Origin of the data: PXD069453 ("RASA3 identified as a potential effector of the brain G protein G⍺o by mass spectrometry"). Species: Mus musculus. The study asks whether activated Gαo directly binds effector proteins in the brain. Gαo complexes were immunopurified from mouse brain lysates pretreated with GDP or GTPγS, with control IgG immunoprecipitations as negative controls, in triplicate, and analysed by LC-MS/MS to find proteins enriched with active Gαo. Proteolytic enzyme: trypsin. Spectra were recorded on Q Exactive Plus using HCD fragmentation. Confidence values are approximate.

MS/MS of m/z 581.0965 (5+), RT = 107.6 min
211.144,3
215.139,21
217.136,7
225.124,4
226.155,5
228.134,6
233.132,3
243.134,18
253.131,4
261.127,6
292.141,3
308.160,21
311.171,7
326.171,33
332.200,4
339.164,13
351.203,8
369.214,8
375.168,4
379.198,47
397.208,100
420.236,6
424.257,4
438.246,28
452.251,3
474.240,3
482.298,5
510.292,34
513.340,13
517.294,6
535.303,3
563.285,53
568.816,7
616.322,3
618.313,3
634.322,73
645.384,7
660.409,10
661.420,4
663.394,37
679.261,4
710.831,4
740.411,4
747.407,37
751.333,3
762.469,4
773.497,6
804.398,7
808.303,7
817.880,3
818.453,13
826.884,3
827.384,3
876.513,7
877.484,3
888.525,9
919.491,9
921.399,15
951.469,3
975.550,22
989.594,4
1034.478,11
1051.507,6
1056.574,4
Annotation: y4 438.246, y6 663.394, y6++ 332.200, y7 762.469, y8 876.513, y9 989.594, y10++ 568.816, b2 243.134, b7 921.399, b8 1034.478, b11++ 710.831, b13++ 826.884, y4-H2O 420.236, b2-H2O 225.124, b13-H2O++ 817.880, a2 215.139, internal PGH 292.141, internal NVP 311.171, internal M(ox)LN 375.168, internal LNVP 424.257, internal M(ox)LNV 474.240, b13++ isotope 827.384
Candidates:
- LEERYDDLKEEMTLM(ox)LNVPKPGHK, 0.85
- other, 0.15
Molecular formula: C126H205N33O41S2
Monoisotopic mass: 2900.4412 Da
Mass error: +1.7 ppm
Intensity explained: 24%
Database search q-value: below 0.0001
Protein match: Unconventional myosin-Va (Myo5a, Q99104)
Location: 1088-1111
Protein's organism: Mus musculus
Precursor neutral mass: 2900.446 Da
Stretches of unproven order: L1-E2, E3-D7, K9-E11, M12-T13, P19-K20, P21-K24